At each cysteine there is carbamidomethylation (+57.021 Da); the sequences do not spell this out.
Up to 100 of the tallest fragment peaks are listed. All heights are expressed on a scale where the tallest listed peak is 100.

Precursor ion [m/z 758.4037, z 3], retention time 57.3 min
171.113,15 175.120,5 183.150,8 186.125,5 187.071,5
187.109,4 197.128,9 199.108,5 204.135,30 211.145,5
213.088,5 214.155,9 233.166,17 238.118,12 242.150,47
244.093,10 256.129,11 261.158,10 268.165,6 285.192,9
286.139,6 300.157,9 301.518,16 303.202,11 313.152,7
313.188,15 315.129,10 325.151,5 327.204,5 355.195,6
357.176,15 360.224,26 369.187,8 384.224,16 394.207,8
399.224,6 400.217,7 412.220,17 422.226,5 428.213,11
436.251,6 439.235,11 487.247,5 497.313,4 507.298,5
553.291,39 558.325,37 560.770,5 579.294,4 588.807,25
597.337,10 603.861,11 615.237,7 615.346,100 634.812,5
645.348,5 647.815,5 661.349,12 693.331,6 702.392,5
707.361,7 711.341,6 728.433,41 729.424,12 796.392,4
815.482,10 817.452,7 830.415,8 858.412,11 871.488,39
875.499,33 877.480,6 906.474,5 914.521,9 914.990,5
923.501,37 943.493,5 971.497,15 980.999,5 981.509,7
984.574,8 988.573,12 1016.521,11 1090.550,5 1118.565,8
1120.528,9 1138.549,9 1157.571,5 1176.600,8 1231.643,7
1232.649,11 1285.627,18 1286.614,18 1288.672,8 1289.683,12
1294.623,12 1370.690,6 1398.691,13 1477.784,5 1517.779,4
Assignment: AGIADPDRPTGSFLFLGPTGVGK (very high, 99%)
Matched intensity: 57%
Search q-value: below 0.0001
Neutral mass: 2272.189 Da
Residues whose order the peaks leave open: A1-I3, P6-D7, P9-S12, P18-T19, G22-K23
Peak assignments: int. GI 171.113, y2-H2O 186.125, int. AD 187.071, y2-NH3 187.109, int. PT 199.108, y2 204.135, int. DP 213.088, a3 214.155, int. FL-CO 233.166, int. PTG-H2O 238.118, b3 242.150, int. PTG 256.129, int. FL 261.158, int. LGP 268.165, y3-H2O 285.192, int. IAD 300.157, y3 303.202, int. GPTG 313.152, b4 313.188, int. PTGV 355.195, int. GIAD 357.176, y4 360.224, int. PDR 369.187, a5 400.217, int. PTGVG 412.220, b5 428.213, y6 558.325, b12-H2O 2+ 560.770, y7-H2O 597.337, y7 615.346, y8 728.433, b8 796.392, y16 2+ 817.452, y9 875.499, y18-NH3 2+ 914.990, y18 2+ 923.501, y19 2+ 980.999, y19 2+ isotope 981.509, y10 988.573, y20 2+ 1016.521, b12-H2O 1120.528, b12 1138.549, b13 1285.627, b14 1398.691, y15 1477.784

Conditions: organism=Streptomyces peucetius subsp. caesius. For digestion, trypsin was used. Spectra from Q Exactive HF, fragmentation method HCD.